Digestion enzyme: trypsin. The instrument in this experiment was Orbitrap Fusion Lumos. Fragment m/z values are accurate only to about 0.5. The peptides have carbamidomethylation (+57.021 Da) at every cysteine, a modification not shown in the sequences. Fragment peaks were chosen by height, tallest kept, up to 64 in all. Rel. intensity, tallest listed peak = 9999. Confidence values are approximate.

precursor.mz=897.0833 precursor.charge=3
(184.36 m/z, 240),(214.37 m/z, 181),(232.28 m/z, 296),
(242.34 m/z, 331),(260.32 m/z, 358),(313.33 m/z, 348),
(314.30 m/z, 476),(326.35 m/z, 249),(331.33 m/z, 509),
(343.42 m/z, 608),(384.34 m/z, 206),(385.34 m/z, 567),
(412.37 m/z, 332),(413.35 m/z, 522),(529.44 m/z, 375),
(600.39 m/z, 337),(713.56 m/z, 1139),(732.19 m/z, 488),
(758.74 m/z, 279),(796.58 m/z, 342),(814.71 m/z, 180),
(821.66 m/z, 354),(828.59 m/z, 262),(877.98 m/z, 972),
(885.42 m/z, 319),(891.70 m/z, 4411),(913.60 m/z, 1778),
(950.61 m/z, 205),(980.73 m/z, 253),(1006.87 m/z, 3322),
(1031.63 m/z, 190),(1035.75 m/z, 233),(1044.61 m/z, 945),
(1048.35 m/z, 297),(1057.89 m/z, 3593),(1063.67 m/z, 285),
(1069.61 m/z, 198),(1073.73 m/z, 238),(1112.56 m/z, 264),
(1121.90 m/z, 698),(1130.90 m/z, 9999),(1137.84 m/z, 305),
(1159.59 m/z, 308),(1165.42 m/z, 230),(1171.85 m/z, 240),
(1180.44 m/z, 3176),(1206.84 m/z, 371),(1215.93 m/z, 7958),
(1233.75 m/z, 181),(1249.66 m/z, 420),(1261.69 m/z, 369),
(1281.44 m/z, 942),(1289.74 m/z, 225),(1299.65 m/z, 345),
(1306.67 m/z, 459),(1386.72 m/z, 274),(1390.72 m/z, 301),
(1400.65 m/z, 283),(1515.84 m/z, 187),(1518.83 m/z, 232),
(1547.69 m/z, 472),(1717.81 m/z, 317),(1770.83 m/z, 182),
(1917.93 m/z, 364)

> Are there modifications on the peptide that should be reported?
Negative.

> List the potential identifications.
1) QMAVFTWAYERFDESDLAGEPAR | 0.99

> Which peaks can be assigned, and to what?
ion	m/z
y19++	1130.90
y21++	1215.93
y17++	1006.87
y20++	1180.44
y16++	913.60
y7	713.56
y15++	877.98
y10	1044.61
y22++	1281.44
y3	343.42
b4-NH3	413.35
b3	331.33
y13++	732.19
b3-NH3	314.30
y12	1306.67
y5	529.44
y21-H2O++	1206.84
b2	260.32
b3-H2O	313.33
y14++	796.58
y6	600.39
b4-H2O	412.37
b2-H2O	242.34
y11	1159.59
a2	232.28
y8	828.59
y3-NH3	326.35
y12-NH3	1289.74

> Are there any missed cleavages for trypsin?
Number missed: 1, directly after R11.